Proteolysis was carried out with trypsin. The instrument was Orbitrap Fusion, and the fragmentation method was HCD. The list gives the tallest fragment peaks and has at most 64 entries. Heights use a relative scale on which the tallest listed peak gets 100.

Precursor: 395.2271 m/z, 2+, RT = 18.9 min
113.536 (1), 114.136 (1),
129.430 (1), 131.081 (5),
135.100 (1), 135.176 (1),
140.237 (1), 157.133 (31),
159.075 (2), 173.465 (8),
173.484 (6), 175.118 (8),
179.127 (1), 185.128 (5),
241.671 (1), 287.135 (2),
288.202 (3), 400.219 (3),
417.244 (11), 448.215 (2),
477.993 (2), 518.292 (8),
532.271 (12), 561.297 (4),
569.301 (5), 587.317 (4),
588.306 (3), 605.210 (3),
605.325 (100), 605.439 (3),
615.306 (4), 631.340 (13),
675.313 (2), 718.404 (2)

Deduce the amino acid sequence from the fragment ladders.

Since the precursor at m/z 395.2271 has charge 2+, its neutral mass is 788.440 Da.

y-ion series, C-terminus onward, starting at 19.018 (water plus a proton):
y1 175.118: +156.100 = R
y3 417.244: +242.126 = a gap, perhaps E + L/I, or K + N
y4 518.292: +101.048 = T
y5 605.325: +87.033 = S
y6 718.404: +113.079 = L/I
From the end of the y ladder to the whole peptide (MH+): 71.04 = A

The steps fix ALST[242.126]R, where a mass stands for residues that they leave open. I and L are not distinguished.

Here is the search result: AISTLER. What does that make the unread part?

LE weighs 242.127, for the gap of 242.126.
The peptide's calculated mass is 788.439 Da.

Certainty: high, 99%
Peaks accounted for: 605.325 is y5+, 157.133 is a2+, 417.244 is y3+, 175.118 is y1+, 518.292 is y4+, 185.128 is b2+, 587.317 is y5-H2O+, 400.219 is y3-NH3+, 718.404 is y6+, 287.135 is y2-NH3+